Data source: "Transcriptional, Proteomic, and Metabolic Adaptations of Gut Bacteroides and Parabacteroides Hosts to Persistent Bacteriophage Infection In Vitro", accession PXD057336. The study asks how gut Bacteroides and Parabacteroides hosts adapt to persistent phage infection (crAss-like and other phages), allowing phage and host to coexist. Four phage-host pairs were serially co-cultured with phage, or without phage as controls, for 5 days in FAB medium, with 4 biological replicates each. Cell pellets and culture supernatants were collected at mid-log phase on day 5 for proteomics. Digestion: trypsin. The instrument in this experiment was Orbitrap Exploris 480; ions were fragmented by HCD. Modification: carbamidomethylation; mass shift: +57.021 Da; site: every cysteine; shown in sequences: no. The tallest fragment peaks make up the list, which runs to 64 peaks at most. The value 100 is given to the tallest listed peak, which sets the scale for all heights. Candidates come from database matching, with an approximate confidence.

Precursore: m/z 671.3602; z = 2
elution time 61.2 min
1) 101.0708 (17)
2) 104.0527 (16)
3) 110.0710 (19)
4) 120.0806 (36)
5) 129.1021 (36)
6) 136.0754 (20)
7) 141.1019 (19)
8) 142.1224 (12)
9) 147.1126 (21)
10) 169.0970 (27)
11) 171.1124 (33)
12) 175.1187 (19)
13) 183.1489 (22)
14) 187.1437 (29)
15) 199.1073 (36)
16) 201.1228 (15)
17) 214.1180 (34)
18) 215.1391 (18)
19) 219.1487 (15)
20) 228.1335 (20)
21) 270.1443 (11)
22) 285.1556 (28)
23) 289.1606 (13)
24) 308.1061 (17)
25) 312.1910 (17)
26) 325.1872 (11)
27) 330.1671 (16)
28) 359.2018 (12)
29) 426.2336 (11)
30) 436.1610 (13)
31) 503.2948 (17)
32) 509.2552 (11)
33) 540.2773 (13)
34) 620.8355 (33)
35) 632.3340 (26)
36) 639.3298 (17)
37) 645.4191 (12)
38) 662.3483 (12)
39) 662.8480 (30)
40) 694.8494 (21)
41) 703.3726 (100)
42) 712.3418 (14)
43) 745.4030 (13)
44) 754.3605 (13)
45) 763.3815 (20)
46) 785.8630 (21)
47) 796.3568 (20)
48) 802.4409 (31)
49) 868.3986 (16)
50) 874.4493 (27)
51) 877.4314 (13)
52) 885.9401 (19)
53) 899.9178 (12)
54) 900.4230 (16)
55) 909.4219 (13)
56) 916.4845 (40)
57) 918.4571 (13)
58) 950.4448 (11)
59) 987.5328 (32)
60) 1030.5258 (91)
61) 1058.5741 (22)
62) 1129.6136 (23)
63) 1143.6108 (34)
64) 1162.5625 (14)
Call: TPINNVAETLGGR
Confidence: 99%
PTMs: none
Calculated mass: 1340.7048 Da
Precursor error: +0.8 ppm
Share of listed intensity explained: 43%
Bond coverage: 10 of 12
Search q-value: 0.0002
Peak assignments:
y7 703.3726
y10 1030.5258
y9 916.4845
b2 199.1073
y11 1143.6108
y12(2+) 620.8355
a2 171.1124
y8 802.4409
precursor-NH3(2+) 662.8480
NVA internal 285.1556
y6 632.3340
LGG internal 228.1335
y1 175.1187
y5 503.2948
b3 312.1910
b5 540.2773
y3 289.1606
precursor-H2O(2+) 662.3483
PIN internal 325.1872
b4 426.2336